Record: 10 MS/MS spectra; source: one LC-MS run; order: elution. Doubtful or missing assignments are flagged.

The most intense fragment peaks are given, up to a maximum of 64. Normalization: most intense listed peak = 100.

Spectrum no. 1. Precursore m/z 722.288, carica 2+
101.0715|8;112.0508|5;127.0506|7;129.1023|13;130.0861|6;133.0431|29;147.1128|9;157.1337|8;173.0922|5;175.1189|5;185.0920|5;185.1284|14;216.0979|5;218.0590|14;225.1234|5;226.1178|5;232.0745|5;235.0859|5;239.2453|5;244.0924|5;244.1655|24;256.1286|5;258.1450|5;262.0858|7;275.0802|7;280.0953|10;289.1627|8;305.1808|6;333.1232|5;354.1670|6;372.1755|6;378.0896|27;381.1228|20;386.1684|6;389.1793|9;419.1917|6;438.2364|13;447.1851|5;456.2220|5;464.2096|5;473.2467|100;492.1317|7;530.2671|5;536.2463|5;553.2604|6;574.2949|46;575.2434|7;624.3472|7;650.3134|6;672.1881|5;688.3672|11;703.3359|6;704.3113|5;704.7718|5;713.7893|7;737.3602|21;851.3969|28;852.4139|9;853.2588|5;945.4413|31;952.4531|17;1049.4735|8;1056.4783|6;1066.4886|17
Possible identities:
#1 C(+57.02)GC(+57.02)NTNYTPSGGR [99%]
Calculated monoisotopic mass: 1442.5667 Da
Explained intensity: 49%
Backbone bonds with an ion: 9 of 12
Neutral mass: 1442.561 Da
Cleavage: one end was not made by the enzyme
Peaks accounted for: 175.1189: y(1), 289.1627: y(3), 473.2467: y(5), 574.2949: y(6), 737.3602: y(7), 851.3969: y(8), 952.4531: y(9), 1066.4886: y(10), 218.0590: b(2), 378.0896: b(3), 492.1317: b(4), 456.2220: y(5)-NH3, 1049.4735: y(10)-NH3, 853.2588: b(7)-NH3, 133.0431: a(1), 185.0920: internal-PS, 216.0979: internal-NT, 275.0802: internal-C(+57.02)N

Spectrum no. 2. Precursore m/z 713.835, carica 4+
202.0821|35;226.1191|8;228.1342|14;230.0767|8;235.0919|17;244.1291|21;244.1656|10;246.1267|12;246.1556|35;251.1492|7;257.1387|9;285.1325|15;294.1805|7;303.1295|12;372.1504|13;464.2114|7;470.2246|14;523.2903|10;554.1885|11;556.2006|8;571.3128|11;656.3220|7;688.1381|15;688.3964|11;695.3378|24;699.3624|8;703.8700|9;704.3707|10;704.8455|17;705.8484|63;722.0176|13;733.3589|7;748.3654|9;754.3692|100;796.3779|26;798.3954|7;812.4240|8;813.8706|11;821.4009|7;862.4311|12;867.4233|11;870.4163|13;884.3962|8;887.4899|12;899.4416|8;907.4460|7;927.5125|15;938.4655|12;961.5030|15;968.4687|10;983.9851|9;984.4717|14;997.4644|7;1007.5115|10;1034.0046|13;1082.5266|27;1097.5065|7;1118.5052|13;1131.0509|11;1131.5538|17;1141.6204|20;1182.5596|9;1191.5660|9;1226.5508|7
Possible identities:
#1 SNTSSNPPGPDSDLKKEETATGDSAAFK via the M+1 peak [75%]
#2 SNTSSN(+0.98)PPGPDSDLKKEETATGDSAAFK [25%]
Deamidation and a 13C precursor both add about 1 Da.
Neutral mass: 2851.311 Da (M+1 peak)
Peaks accounted for (first sequence): 294.1805: y(2), 523.2903: y(5), 695.3378: y(7), 796.3779: y(8), 867.4233: y(9), 968.4687: y(10), 1097.5065: y(11), 1226.5508: y(12), 899.4416: y(17) 2+, 1034.0046: y(20) 2+, 1082.5266: y(21) 2+, 722.0176: y(21) 3+, 1131.0509: y(22) 2+, 754.3692: y(22) 3+, 821.4009: y(24) 3+, 202.0821: b(2), 303.1295: b(3), 733.3589: y(14)-NH3 2+, 372.1504: b(4)-H2O, 464.2114: internal-PPGPD, 656.3220: internal-PDSDLK, 1131.5538: y(22) 2+ isotope

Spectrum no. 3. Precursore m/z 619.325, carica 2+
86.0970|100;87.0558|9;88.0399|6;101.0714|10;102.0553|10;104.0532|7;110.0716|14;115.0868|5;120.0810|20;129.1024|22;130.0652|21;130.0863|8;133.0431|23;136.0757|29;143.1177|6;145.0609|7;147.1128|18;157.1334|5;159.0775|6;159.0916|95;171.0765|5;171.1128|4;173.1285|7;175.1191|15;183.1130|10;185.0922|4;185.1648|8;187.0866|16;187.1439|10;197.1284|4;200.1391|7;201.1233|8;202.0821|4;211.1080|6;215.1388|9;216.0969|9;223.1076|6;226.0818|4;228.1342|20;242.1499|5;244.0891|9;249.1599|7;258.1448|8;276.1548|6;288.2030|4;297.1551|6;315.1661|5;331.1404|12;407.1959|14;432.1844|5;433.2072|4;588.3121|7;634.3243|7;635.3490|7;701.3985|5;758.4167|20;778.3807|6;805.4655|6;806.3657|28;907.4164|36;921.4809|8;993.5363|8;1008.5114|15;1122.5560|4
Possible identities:
#1 INSYGLENAVR via the M+2 peak [99%]
Calculated monoisotopic mass: 1234.6306 Da
Explained intensity: 33%
Backbone bonds with an ion: 7 of 10
Neutral mass: 1236.635 Da (M+2 peak)
Peaks accounted for: 175.1191: y(1), 588.3121: y(5), 701.3985: y(6), 758.4167: y(7), 921.4809: y(8), 1008.5114: y(9), 1122.5560: y(10), 228.1342: b(2), 315.1661: b(3), 211.1080: b(2)-NH3, 297.1551: b(3)-H2O, 200.1391: a(2), 86.0970: Imm-L/I, 87.0558: Imm-N, 102.0553: Imm-E, 136.0757: Imm-Y

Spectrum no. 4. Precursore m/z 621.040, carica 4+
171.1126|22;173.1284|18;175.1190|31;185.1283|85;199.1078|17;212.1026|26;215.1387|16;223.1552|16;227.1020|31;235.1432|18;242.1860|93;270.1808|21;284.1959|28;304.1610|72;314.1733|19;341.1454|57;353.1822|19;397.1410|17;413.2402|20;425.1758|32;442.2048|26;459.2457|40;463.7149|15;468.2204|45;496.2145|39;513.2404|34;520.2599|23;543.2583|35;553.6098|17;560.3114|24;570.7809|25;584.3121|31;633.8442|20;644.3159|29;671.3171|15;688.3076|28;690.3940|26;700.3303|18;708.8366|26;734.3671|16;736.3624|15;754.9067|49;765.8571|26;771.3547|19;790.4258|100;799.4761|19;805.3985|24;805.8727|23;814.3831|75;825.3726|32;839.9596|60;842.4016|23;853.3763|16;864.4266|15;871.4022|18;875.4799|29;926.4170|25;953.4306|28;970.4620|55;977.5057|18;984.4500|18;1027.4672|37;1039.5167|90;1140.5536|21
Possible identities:
#1 VGGGGNAPENPNEFLTTHNDHFR via the M+1 peak [99%]
Calculated monoisotopic mass: 2479.1265 Da
Explained intensity: 36%
Backbone bonds with an ion: 14 of 22
Neutral mass: 2480.131 Da (M+1 peak)
Peaks accounted for: 175.1190: y(1), 459.2457: y(3), 688.3076: y(5), 825.3726: y(6), 926.4170: y(7), 463.7149: y(7) 2+, 1027.4672: y(8), 1140.5536: y(9), 570.7809: y(9) 2+, 644.3159: y(10) 2+, 708.8366: y(11) 2+, 765.8571: y(12) 2+, 814.3831: y(13) 2+, 543.2583: y(13) 3+, 871.4022: y(14) 2+, 984.4500: y(16) 2+, 442.2048: b(6), 513.2404: b(7), 853.3763: b(10), 700.3303: y(11)-NH3 2+, 805.8727: y(13)-NH3 2+, 425.1758: b(6)-NH3, 496.2145: b(7)-NH3, 341.1454: internal-PEN

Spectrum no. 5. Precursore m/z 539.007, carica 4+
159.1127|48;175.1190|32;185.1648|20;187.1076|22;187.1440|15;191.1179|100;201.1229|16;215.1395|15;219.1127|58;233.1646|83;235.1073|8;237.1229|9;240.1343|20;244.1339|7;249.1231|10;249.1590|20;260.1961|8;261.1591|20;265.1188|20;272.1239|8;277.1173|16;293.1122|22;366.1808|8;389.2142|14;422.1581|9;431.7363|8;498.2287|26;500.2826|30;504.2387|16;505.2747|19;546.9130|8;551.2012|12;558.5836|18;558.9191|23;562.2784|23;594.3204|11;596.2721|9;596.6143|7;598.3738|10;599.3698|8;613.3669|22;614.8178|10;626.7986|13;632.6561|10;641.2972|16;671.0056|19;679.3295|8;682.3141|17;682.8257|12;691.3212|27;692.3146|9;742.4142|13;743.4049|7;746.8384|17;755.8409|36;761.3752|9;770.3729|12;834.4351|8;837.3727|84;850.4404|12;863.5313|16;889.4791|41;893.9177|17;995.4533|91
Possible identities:
#1 FAFIYEEEKPQEHDVDR via the M+1 peak [99%]
Calculated monoisotopic mass: 2150.9909 Da
Explained intensity: 60%
Backbone bonds with an ion: 12 of 16
Neutral mass: 2151.999 Da (M+1 peak)
Peaks accounted for: 175.1190: y(1), 389.2142: y(3), 504.2387: y(4), 641.2972: y(5), 995.4533: y(8), 498.2287: y(8) 2+, 562.2784: y(9) 2+, 626.7986: y(10) 2+, 691.3212: y(11) 2+, 755.8409: y(12) 2+, 837.3727: y(13) 2+, 558.5836: y(13) 3+, 893.9177: y(14) 2+, 219.1127: b(2), 366.1808: b(3), 682.3141: y(11)-H2O 2+, 746.8384: y(12)-H2O 2+, 682.8257: b(11)-H2O 2+, 191.1179: a(2), 233.1646: internal-FI-CO, 261.1591: internal-FI, 265.1188: internal-YE-CO, 293.1122: internal-YE, 422.1581: internal-YEE, 551.2012: internal-YEEE, 558.9191: y(13) 3+ isotope

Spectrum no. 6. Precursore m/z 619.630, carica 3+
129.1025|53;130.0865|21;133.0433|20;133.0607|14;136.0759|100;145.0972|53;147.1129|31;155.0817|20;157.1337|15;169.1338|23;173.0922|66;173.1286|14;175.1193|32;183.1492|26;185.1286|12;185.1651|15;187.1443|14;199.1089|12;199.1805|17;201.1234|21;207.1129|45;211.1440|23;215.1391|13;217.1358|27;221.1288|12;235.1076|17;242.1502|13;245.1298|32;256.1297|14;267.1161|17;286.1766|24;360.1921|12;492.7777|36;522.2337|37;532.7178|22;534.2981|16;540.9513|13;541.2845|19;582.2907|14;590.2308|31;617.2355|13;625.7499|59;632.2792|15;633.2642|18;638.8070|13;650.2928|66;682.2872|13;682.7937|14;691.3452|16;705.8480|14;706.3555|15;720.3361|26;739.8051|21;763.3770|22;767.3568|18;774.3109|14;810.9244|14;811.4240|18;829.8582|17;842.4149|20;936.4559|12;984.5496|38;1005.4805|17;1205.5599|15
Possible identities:
#1 TALMYAAEYGHLEC(+57.02)VK via the M+1 peak [99%]
Calculated monoisotopic mass: 1854.8644 Da
Explained intensity: 31%
Backbone bonds with an ion: 8 of 15
Neutral mass: 1855.868 Da (M+1 peak)
Peaks accounted for: 147.1129: y(1), 842.4149: y(7), 1005.4805: y(8), 1205.5599: y(10), 638.8070: y(11) 2+, 720.3361: y(12) 2+, 173.0922: b(2), 286.1766: b(3), 129.1025: y(1)-H2O, 130.0865: y(1)-NH3, 155.0817: b(2)-H2O, 145.0972: a(2), 133.0433: Imm-C(cam), 136.0759: Imm-Y

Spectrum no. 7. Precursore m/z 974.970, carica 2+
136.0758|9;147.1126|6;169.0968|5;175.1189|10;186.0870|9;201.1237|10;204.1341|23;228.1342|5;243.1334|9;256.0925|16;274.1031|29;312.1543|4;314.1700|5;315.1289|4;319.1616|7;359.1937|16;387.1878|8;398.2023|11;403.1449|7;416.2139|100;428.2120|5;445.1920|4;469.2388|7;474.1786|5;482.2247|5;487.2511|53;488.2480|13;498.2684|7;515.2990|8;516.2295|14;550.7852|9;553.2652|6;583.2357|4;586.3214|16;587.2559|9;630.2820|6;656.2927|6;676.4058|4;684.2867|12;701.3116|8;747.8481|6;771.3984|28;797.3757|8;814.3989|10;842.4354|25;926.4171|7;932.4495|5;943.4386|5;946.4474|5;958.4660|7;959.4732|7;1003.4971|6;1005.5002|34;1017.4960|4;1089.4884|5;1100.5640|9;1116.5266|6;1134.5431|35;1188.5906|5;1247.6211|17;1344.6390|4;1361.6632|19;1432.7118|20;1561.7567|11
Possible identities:
#1 ASDIEANLEYAGQVAPDGK via the M+1 peak [99%]
Calculated monoisotopic mass: 1946.9222 Da
Explained intensity: 78%
Backbone bonds with an ion: 15 of 18
Neutral mass: 1947.925 Da (M+1 peak)
Peaks accounted for: 147.1126: y(1), 204.1341: y(2), 319.1616: y(3), 416.2139: y(4), 487.2511: y(5), 586.3214: y(6), 771.3984: y(8), 842.4354: y(9), 1005.5002: y(10), 1134.5431: y(11), 1247.6211: y(12), 1361.6632: y(13), 1432.7118: y(14), 1561.7567: y(15), 274.1031: b(3), 387.1878: b(4), 516.2295: b(5), 701.3116: b(7), 814.3989: b(8), 943.4386: b(9), 398.2023: y(4)-H2O, 469.2388: y(5)-H2O, 1116.5266: y(11)-H2O, 1344.6390: y(13)-NH3, 256.0925: b(3)-H2O, 684.2867: b(7)-NH3, 797.3757: b(8)-NH3, 926.4171: b(9)-NH3, 359.1937: a(4), 169.0968: internal-AP, 186.0870: internal-AN, 228.1342: internal-NL, 243.1334: internal-IE, 314.1700: internal-IEA, 315.1289: internal-EAN, 428.2120: internal-IEAN, 445.1920: internal-SDIE, 136.0758: Imm-Y

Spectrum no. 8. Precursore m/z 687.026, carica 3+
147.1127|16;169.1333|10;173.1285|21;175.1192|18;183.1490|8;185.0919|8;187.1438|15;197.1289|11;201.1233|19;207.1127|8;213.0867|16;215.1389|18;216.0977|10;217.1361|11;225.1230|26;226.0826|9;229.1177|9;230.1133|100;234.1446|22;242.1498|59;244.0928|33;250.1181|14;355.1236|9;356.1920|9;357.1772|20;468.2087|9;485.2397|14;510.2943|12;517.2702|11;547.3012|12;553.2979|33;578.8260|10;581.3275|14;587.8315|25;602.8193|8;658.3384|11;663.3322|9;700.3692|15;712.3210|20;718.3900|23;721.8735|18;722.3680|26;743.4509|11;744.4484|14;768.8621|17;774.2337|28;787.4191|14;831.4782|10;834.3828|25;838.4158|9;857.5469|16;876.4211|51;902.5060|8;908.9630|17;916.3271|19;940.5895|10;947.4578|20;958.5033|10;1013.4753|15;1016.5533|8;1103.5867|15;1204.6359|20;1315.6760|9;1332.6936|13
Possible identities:
#1 LQNELQQTSNALHAYLSK via the M+1 peak [99%]
Calculated monoisotopic mass: 2057.0542 Da
Explained intensity: 37%
Backbone bonds with an ion: 14 of 17
Neutral mass: 2058.056 Da (M+1 peak)
Peaks accounted for: 147.1127: y(1), 234.1446: y(2), 510.2943: y(4), 581.3275: y(5), 718.3900: y(6), 831.4782: y(7), 902.5060: y(8), 1016.5533: y(9), 1103.5867: y(10), 1204.6359: y(11), 602.8193: y(11) 2+, 1332.6936: y(12), 787.4191: y(14) 2+, 908.9630: y(16) 2+, 242.1498: b(2), 356.1920: b(3), 485.2397: b(4), 700.3692: y(6)-H2O, 1315.6760: y(12)-NH3, 658.3384: y(12)-NH3 2+, 721.8735: y(13)-H2O 2+, 722.3680: y(13)-NH3 2+, 225.1230: b(2)-NH3, 468.2087: b(4)-NH3, 357.1772: internal-NEL

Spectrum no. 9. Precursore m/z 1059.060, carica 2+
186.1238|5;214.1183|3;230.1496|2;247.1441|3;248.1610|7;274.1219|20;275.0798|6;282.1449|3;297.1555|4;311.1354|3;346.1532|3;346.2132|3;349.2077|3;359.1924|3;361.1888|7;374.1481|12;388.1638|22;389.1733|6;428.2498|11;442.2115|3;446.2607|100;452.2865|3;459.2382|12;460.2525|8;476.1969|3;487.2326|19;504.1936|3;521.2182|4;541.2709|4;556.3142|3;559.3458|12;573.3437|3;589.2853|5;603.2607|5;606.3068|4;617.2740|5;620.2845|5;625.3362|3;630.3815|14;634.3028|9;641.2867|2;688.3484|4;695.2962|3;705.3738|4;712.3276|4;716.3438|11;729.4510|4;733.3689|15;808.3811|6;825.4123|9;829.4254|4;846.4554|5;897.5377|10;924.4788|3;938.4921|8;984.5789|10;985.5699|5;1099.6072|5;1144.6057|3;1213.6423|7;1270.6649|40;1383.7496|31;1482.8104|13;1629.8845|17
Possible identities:
#1 LC(+57.02)NVFVIGNDSPAVAIPTTK via the M+1 peak [99%]
Calculated monoisotopic mass: 2115.1034 Da
Explained intensity: 82%
Backbone bonds with an ion: 16 of 19
Neutral mass: 2116.105 Da (M+1 peak)
Peaks accounted for: 248.1610: y(2), 349.2077: y(3), 446.2607: y(4), 559.3458: y(5), 630.3815: y(6), 729.4510: y(7), 897.5377: y(9), 984.5789: y(10), 1099.6072: y(11), 1213.6423: y(12), 1270.6649: y(13), 1383.7496: y(14), 1482.8104: y(15), 1629.8845: y(16), 274.1219: b(2), 388.1638: b(3), 487.2326: b(4), 634.3028: b(5), 733.3689: b(6), 846.4554: b(7), 230.1496: y(2)-H2O, 428.2498: y(4)-H2O, 617.2740: b(5)-NH3, 716.3438: b(6)-NH3, 829.4254: b(7)-NH3, 459.2382: a(4), 606.3068: a(5), 705.3738: a(6), 186.1238: internal-NV-CO, 214.1183: internal-NV, 247.1441: internal-VF, 275.0798: internal-C(+57.02)N, 346.2132: internal-VFV, 361.1888: internal-NVF, 374.1481: internal-C(+57.02)NV, 452.2865: internal-PAVAI, 460.2525: internal-NVFV, 521.2182: internal-C(+57.02)NVF

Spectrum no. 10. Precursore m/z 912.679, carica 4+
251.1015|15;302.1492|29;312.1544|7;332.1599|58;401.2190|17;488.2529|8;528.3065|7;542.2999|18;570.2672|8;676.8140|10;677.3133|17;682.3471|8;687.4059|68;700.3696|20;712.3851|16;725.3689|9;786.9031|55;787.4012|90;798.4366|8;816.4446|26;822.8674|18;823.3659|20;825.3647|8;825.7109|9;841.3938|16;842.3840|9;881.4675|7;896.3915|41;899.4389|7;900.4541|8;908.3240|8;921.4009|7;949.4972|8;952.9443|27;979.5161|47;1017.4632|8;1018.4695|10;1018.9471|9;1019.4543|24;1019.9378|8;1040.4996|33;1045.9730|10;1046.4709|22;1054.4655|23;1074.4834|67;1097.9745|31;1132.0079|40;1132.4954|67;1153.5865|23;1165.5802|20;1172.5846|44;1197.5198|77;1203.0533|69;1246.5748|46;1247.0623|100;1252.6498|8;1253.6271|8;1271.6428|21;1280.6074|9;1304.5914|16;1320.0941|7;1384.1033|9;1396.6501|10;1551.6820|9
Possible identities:
#1 VVLTDPSPAC(+57.02)IVMDGGEIFYEGEPIDRDEHER via the M+2 peak [90%]
Calculated monoisotopic mass: 3644.6763 Da
Explained intensity: 36%
Backbone bonds with an ion: 15 of 31
Neutral mass: 3646.687 Da (M+2 peak)
Peaks accounted for: 570.2672: y(4), 841.3938: y(6), 676.8140: y(11) 2+, 822.8674: y(13) 2+, 896.3915: y(14) 2+, 952.9443: y(15) 2+, 1017.4632: y(16) 2+, 1045.9730: y(17) 2+, 1074.4834: y(18) 2+, 1132.0079: y(19) 2+, 1197.5198: y(20) 2+, 1247.0623: y(21) 2+, 528.3065: b(5), 712.3851: b(7), 1040.4996: b(10), 1153.5865: b(11), 1252.6498: b(12), 823.3659: y(6)-H2O, 677.3133: y(11) 2+ isotope, 1046.4709: y(17) 2+ isotope

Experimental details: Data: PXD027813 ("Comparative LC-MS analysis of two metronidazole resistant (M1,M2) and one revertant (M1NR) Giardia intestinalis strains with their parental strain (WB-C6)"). Sample origin: Giardia lamblia ATCC 50803. Enzyme used for proteolysis: trypsin. Spectra were recorded on Q Exactive Plus using HCD fragmentation.